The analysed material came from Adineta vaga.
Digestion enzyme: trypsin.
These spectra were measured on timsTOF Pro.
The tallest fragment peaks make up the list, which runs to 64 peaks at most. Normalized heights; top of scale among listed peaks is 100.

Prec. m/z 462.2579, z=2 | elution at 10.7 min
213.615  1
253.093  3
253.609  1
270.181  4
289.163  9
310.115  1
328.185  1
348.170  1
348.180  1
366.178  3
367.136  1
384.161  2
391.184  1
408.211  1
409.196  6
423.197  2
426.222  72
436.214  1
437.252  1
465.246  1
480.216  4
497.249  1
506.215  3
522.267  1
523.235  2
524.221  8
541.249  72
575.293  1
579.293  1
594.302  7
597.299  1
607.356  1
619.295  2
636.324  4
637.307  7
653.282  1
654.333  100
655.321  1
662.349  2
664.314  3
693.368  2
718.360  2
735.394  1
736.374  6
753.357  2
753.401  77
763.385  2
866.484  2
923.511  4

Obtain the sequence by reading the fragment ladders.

A neutral mass of 922.501 Da follows from the precursor at m/z 462.2579 with charge 2+.

y series, read from the C-terminus, beginning at water plus a proton (19.018):
y 289.163: +270.145 = tentatively N + R, order unknown
y 426.222: +137.059 = H
y 541.249: +115.027 = D
y 654.333: +113.084 = L/I
y 753.401: +99.068 = V
y 866.484: +113.083 = L/I
Delta mass, final y ion to intact peptide (MH+): 57.02 = G

These singly charged ions give only part of the sequence: GLVLDH<270.145>. Each L may be isoleucine.

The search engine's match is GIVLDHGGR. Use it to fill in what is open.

The gap of 270.145 is GGR, calculated 270.144.
Total: 922.498 Da calculated, 922.501 Da from the precursor.

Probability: 0.99
Matched peaks: y4++ (213.615) | DH internal (253.093) | b3 (270.181) | y3 (289.163) | DHG internal (310.115) | VLD internal (328.185) | LDH internal (366.178) | DHGG internal (367.136) | y4-H2O (408.211) | y4-NH3 (409.196) | LDHG internal (423.197) | y4 (426.222) | VLDH internal (465.246) | y5-H2O (523.235) | y5-NH3 (524.221) | y5 (541.249) | y6-H2O (636.324) | y6-NH3 (637.307) | y6 (654.333) | y7-H2O (735.394) | y7-NH3 (736.374) | y7 (753.401) | y8 (866.484) | precursor (923.511)